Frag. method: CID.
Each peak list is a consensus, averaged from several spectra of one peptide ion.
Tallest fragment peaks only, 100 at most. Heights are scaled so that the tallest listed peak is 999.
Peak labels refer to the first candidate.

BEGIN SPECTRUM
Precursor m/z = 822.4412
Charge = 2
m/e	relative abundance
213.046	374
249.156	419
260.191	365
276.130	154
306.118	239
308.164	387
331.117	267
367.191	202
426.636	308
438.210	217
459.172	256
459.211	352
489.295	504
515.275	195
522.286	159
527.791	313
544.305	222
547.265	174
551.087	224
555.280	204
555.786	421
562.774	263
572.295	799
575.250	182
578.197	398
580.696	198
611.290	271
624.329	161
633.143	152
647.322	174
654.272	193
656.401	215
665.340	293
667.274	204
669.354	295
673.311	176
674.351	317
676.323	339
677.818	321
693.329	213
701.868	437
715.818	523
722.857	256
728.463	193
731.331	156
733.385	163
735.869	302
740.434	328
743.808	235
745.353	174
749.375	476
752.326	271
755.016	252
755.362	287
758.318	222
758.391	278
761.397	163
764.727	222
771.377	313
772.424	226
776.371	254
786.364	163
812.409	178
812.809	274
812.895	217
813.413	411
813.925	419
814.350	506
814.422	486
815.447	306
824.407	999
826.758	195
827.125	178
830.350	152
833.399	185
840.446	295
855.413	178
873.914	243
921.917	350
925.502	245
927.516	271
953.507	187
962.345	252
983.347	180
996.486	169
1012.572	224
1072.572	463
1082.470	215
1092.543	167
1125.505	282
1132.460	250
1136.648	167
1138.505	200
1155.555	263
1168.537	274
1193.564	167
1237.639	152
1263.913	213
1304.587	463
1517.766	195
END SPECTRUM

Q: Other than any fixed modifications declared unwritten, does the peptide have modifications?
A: The answer is no.

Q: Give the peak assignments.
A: y2 (260.191); y4 (489.295); y8 (925.502); y9 (1072.572); y13²⁺ (758.391); b4 (459.211); b5 (572.295); b7 (776.371); b10 (1155.555); b13²⁺ (749.375); y9-H2O²⁺ (527.791); b5-NH3 (555.280); b10-NH3 (1138.505); a5 (544.305); precursor-H2O²⁺ (813.413); precursor-NH3²⁺ (813.925); precursor-NH3²⁺ M+1 (814.422)

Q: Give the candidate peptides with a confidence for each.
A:
* KNESIFGELHTQIK | 0.99